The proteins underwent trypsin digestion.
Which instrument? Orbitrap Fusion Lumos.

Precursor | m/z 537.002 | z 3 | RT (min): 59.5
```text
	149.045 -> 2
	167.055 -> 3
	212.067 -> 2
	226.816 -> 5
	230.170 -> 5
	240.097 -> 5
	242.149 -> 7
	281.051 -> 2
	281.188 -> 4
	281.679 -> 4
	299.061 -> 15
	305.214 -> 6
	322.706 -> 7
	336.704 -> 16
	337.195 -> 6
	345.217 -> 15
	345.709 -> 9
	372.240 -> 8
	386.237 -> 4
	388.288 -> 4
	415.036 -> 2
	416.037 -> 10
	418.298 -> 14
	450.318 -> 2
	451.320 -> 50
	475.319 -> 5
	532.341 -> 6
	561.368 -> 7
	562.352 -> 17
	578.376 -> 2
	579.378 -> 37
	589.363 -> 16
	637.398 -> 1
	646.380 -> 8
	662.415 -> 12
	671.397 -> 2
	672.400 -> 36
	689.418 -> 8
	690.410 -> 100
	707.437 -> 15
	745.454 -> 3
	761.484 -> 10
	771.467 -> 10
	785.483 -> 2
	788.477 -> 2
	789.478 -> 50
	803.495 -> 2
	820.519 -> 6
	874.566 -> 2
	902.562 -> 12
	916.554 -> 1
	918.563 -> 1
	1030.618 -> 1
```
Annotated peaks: internal LQ (242.15) | y2-NH3 2+ (281.68) | tag ion (305.21) | y3-NH3 2+ (345.71) | b1 (418.30) | y1 (451.32) | b2 (475.32) | b3 (532.34) | y2-H2O (561.37) | y2-NH3 (562.35) | y2 (579.38) | b4 (589.36) | a5 (662.42) | b5-H2O (672.40) | b5 (690.41) | y3 (707.44) | a6 (761.48) | b6-H2O (771.47) | b6 (789.48) | y4-NH3 (803.50) | y4 (820.52) | a7 (874.57) | b7 (902.56) | b8 (1030.62)
Best hit: (tmtpro)-LGGGTVLQQK(tmtpro) 99%
Modified residues: a TMTpro tag on the N-terminus and a TMTpro tag on K10 | Calculated mass: 1607.9856 Da | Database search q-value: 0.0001 | Observed mass: 1607.984 Da | Order taken from the database: none